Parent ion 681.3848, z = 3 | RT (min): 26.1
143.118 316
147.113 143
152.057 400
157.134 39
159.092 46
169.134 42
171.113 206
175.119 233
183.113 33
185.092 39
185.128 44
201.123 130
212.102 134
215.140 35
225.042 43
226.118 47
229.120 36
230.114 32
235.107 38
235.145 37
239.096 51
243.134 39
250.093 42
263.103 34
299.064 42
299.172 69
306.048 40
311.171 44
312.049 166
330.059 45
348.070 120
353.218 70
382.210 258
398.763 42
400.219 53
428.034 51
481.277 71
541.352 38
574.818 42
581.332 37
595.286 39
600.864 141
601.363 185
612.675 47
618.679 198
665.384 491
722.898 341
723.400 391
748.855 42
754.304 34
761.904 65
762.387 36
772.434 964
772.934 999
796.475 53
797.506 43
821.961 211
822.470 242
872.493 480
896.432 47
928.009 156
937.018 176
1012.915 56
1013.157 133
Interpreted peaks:
- y1 +R, 175.119
- y7^2, 398.763
- y11^2, 600.864
- y12^2 +E, 665.384
- y13^2 +D, 722.898
- y14^2 +V, 772.434
- y15^2 +V, 821.961
- y16^2 +T, 872.493
- b2 +AV, 171.113
- b3 +Q, 299.172
- b4 +T, 400.219
- y17-NH3^2, 928.009
- b4-H2O, 382.210
- b5-H2O, 481.277
- b6-NH3, 581.332
- a2, 143.118
- int. LA-CO, 157.134
- int. TV-H2O, 183.113
- int. LA, 185.128
- int. TV, 201.123
- int. QT-H2O, 212.102
- int. QT, 230.114
- int. AY, 235.107
- y11^2 isotope, 601.363
- y13^2 isotope, 723.400
- y14^2 isotope, 772.934
- y15^2 isotope, 822.470
Proposed sequence: AVQTVVDEGLAYPVLVGRR (confidence 99%)
Mods: none
Formula: C91H152N26O27
Monoisotopic mass: 2041.1320 Da
Mass error: +0.3 ppm
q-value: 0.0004
Taxon: Caulobacter vibrioides
Precursor neutral mass: 2041.133 Da
Order not shown by the fragments: A1-V2, G9-Y12, P13-R18

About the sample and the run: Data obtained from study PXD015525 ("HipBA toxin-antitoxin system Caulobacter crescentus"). Material from Caulobacter vibrioides NA1000 was analysed. Protease: trypsin. Mass spectrometer Q Exactive, fragmentation HCD.